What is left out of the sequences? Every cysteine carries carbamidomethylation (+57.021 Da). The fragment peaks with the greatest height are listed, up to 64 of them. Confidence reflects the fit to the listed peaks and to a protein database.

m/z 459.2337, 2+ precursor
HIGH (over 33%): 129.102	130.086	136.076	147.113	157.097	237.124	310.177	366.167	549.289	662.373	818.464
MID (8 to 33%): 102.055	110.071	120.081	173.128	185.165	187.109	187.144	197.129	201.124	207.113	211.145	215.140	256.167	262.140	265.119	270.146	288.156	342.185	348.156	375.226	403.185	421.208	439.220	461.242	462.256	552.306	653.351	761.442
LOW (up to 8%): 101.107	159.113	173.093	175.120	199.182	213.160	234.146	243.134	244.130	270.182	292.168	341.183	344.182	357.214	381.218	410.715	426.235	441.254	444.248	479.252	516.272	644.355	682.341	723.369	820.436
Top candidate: TYTIEYK
ID confidence: 90%
Other candidates: none in contention
PTMs: none; Chemical formula: C43H64N8O14; Monoisotopic mass: 916.4542 Da; Bonds covered: 5 of 6; Observed mass: 916.453 Da; Order taken from the database: T1-Y2
Ion assignments: y1 (147.113); y2 (310.177); y3 (439.220); y4 (552.306); y5 (653.351); b2 (265.119); b3 (366.167); b4 (479.252); y1-H2O (129.102); y1-NH3 (130.086); y2-H2O (292.168); y3-H2O (421.208); b3-H2O (348.156); b4-H2O (461.242); a2 (237.124); internal-TIE (344.182); imm. K (101.107); imm. E (102.055); imm. Y (136.076)

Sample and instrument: Recorded for this sample: organism: Plasmodium falciparum; strain: NF54; extract: streptavidin pull-down of biotinylated proteins; method: nanoLC-MS/MS Orbitrap Exploris 480 DDA positive mode. The protease here was trypsin. Acquired with HCD fragmentation.